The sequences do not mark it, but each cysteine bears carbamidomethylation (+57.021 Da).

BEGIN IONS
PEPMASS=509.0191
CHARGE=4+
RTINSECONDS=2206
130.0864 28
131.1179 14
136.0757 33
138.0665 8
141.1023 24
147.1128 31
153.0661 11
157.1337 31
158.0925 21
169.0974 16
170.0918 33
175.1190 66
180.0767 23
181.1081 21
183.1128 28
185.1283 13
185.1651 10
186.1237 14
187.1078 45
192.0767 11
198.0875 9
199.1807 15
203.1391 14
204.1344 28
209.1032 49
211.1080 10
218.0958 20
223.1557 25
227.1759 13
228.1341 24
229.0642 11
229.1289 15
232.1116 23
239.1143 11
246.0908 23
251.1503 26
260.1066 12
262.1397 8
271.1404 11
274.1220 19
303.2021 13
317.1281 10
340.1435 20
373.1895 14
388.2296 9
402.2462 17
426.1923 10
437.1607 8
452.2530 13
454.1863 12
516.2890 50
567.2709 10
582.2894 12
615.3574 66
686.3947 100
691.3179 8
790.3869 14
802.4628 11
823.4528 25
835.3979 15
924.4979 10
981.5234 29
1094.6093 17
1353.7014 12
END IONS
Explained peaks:
| m/z | ion |
|---|---|
| 175.1190 | y1 |
| 402.2462 | y4 |
| 516.2890 | y5 |
| 615.3574 | y6 |
| 686.3947 | y7 |
| 823.4528 | y8 |
| 924.4979 | y9 |
| 981.5234 | y10 |
| 1094.6093 | y11 |
| 1353.7014 | y13 |
| 228.1341 | b2 |
| 567.2709 | b5 |
| 158.0925 | y1-NH3 |
| 229.1289 | y2-NH3 |
| 211.1080 | b2-NH3 |
| 271.1404 | VNG internal |
| 317.1281 | NMA internal |
| 340.1435 | MAH internal |
| 373.1895 | LCV internal |
| 454.1863 | NMAH internal |
Likeliest peptide: INMAHLCVIGTHAVNGVAR - 99%
Elemental formula: C86H145N29O24S2
Precursor error: +0.7 ppm
Share of listed intensity explained: 40%
Backbone bonds with an ion: 12 of 18
Protein match: Alpha-1,4 glucan phosphorylase (PYGB, F6ZD04)
Observed mass: 2032.047 Da
Stretches of unproven order: I1-N2, M3-H5, C7-V8, G16-A18

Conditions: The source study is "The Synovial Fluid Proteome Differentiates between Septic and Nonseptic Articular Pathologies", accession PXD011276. Sample: Equus caballus. Conditions of this sample: material: synovial fluid; health: healthy; collection: post mortem, abattoir; extract: ProteoMiner low-abundance protein enrichment, on-bead tryptic digest. The digesting enzyme was trypsin. The spectra were recorded on Q Exactive.